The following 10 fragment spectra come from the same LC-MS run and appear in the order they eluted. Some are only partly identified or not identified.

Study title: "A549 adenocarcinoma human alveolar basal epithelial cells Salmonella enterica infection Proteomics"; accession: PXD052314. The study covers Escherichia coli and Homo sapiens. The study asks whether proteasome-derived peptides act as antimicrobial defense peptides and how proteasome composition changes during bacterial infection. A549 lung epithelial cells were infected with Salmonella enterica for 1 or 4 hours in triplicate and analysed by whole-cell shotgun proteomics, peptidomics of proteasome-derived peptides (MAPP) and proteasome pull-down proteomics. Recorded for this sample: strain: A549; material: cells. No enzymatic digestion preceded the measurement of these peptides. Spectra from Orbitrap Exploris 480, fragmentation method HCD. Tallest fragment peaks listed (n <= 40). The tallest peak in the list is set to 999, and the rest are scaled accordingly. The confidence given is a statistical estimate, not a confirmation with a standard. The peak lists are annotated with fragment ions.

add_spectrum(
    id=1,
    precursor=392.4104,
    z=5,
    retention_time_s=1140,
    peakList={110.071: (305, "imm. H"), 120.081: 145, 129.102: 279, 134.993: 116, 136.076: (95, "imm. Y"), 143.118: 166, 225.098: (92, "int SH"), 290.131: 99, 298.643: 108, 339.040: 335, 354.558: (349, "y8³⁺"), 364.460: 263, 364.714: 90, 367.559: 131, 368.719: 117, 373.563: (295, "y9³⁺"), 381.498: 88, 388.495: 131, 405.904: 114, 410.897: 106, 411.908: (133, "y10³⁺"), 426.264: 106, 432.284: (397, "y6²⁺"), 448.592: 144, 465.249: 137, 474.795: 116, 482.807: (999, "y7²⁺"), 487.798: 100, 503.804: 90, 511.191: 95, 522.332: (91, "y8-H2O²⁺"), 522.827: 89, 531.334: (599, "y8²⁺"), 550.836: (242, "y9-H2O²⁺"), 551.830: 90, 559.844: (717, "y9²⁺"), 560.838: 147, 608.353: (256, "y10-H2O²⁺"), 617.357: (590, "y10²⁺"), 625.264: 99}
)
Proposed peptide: TNSHDGLDGPTYKKRRL - highly likely
Calculated mass: 1957.0130 Da | Explained intensity: 60% | Protein: Proteasome activator complex subunit 3 (PSME3, P61289) | Position in protein: 73-89

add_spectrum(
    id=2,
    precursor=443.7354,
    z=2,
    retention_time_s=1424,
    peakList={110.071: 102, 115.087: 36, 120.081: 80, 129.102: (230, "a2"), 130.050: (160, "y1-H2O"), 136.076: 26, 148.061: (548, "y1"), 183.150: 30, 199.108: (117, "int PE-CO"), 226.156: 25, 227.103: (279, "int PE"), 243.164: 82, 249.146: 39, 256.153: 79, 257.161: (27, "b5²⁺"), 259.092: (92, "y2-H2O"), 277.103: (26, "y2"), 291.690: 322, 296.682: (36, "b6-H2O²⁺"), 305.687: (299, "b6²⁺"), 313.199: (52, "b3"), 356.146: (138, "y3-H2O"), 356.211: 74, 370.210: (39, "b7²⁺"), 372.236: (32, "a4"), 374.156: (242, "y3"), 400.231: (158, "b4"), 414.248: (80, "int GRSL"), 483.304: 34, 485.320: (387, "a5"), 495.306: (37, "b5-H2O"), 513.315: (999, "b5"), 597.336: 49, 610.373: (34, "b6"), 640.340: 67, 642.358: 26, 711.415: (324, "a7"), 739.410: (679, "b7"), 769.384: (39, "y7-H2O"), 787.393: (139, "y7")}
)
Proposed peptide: VGRSLPEE - almost certain
Calculated mass: 885.4556 Da | Explained intensity: 83%

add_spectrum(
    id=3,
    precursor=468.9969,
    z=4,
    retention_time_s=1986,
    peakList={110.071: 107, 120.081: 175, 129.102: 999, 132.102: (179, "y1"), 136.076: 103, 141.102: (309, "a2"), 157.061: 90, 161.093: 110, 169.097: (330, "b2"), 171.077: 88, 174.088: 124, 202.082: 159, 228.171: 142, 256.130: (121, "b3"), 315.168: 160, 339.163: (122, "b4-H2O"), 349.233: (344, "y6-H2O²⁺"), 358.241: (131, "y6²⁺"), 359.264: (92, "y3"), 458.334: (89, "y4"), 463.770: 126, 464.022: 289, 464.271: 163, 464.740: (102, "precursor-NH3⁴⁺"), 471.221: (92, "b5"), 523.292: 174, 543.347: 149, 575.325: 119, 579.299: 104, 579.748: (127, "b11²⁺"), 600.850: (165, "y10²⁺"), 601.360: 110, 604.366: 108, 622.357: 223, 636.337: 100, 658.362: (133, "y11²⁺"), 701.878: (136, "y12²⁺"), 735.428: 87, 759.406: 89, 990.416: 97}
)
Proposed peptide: PASTNSDDVRDEKVKVL - almost certain
Calculated mass: 1871.9589 Da | Explained intensity: 37% | Protein: Glucose-6-phosphate 1-dehydrogenase (G6PD, P11413) | Position in protein: 276-292

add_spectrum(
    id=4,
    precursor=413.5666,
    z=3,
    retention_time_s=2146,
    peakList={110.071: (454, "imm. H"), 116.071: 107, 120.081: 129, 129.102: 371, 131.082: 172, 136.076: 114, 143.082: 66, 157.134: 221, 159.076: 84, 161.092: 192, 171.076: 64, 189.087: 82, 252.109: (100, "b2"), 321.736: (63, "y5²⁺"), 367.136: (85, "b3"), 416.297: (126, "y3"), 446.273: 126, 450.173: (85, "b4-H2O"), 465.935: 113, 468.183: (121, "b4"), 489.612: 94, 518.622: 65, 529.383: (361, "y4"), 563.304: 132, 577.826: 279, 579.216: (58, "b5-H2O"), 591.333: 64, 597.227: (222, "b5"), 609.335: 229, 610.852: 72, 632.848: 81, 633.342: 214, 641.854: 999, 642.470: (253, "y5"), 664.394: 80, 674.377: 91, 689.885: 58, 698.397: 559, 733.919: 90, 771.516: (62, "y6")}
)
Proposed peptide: HNDTELIRKL - almost certain
Calculated mass: 1237.6779 Da | Explained intensity: 29% | Protein: GMP synthase [glutamine-hydrolyzing] (GMPS, P49915) | Position in protein: 392-401

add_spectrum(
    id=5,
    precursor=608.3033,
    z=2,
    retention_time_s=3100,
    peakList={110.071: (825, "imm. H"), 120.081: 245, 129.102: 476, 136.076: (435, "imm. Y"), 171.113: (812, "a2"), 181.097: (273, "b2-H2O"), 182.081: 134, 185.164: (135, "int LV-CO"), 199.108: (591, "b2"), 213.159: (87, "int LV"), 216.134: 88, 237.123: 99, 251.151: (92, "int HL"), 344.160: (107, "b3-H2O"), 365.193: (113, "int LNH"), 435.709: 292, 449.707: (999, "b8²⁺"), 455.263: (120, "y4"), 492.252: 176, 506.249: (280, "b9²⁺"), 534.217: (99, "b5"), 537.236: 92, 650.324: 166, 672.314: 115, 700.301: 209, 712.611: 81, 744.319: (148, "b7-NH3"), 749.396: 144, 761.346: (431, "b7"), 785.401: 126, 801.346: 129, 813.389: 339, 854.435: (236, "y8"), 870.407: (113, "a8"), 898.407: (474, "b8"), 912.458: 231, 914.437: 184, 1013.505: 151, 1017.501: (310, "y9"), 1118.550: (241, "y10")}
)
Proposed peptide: PTYGDLNHLVS - almost certain
Calculated mass: 1214.5932 Da | Explained intensity: 67%

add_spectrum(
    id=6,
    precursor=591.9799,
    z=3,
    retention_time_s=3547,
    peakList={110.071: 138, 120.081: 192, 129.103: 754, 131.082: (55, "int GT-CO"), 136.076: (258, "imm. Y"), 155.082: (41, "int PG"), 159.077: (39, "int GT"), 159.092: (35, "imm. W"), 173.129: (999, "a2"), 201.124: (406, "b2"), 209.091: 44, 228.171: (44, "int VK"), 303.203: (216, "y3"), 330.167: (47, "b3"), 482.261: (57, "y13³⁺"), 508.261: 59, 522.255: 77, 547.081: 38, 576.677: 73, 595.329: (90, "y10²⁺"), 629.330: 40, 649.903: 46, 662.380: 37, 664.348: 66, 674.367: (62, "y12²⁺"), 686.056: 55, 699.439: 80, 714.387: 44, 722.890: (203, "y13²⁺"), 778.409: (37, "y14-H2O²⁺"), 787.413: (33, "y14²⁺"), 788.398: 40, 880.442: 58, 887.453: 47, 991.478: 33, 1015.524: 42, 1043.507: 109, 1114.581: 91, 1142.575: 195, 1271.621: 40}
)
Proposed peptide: SLEPGTPRWANYVKGV - highly likely
Calculated mass: 1772.9210 Da | Explained intensity: 52% | Protein: Galactokinase (GALK1, P51570) | Position in protein: 98-113

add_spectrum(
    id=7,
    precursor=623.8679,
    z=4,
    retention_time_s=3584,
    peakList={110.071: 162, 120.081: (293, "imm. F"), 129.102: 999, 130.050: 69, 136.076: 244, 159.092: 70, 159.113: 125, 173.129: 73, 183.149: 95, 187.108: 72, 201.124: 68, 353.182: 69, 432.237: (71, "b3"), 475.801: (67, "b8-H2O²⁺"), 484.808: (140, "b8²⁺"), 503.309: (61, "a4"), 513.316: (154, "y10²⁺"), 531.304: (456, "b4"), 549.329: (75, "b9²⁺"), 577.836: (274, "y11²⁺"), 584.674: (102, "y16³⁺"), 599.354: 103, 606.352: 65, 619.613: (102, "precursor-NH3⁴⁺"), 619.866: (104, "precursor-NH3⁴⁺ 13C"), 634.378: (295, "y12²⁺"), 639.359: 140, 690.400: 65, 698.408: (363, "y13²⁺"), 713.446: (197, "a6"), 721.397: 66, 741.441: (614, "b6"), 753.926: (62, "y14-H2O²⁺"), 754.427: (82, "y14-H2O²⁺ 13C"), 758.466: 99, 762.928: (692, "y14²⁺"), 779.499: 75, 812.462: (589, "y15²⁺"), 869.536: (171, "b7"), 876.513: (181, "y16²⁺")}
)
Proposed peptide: RQFVPIKVEQIEAGTPGRLRVV - highly likely
Calculated mass: 2491.4387 Da | Explained intensity: 66% | Protein: Thioredoxin reductase 1, cytoplasmic (TXNRD1, Q16881) | Position in protein: 399-420

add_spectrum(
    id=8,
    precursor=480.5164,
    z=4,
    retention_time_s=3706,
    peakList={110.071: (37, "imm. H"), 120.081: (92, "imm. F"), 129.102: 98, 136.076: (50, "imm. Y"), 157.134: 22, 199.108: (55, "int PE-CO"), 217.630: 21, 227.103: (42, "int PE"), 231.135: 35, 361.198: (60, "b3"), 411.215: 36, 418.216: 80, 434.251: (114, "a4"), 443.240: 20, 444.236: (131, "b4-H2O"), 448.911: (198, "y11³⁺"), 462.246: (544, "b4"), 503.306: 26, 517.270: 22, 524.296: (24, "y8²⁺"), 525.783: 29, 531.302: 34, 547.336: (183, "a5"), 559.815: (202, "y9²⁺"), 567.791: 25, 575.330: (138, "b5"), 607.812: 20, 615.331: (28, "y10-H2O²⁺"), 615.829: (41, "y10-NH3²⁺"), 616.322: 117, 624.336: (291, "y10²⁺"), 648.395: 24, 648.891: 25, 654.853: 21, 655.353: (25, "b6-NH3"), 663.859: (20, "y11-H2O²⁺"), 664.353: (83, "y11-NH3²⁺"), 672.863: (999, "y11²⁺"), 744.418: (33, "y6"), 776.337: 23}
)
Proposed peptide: RGFTIPEAFRGVHRYL - highly likely
Calculated mass: 1918.0326 Da | Explained intensity: 83% | Protein: Chloride intracellular channel protein 1 (CLIC1, O00299) | Position in protein: 195-210

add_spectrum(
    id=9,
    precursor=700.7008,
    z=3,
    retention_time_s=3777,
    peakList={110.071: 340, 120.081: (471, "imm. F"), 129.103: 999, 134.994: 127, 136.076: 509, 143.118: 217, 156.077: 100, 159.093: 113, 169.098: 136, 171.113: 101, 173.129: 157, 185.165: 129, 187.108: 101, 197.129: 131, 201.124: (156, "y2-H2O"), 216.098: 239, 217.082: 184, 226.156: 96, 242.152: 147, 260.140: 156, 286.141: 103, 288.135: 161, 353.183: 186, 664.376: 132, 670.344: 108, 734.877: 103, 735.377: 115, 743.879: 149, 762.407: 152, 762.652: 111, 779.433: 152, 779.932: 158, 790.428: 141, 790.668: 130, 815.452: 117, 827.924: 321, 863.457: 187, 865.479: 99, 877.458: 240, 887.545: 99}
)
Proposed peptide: PGEEVIPKDENGKILFDTV - about even

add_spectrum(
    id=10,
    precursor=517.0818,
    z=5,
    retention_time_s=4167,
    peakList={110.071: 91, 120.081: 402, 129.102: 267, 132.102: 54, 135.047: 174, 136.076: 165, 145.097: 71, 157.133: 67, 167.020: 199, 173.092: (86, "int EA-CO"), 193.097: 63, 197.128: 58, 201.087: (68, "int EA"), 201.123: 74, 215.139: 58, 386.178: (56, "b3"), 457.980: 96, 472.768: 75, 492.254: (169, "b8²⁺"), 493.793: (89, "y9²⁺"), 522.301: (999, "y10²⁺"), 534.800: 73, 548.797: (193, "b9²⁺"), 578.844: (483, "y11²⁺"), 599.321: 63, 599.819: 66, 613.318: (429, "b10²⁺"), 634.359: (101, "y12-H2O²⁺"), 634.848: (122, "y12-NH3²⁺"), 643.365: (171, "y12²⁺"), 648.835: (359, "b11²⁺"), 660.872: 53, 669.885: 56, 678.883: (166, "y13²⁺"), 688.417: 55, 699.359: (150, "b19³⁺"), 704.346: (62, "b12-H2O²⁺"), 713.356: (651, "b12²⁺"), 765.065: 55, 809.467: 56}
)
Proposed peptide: RNDEALRQLEAELGAERSGLRVV - highly likely
Calculated mass: 2580.3732 Da | Explained intensity: 65% | Protein: Sepiapterin reductase (SPR, P35270) | Position in protein: 42-64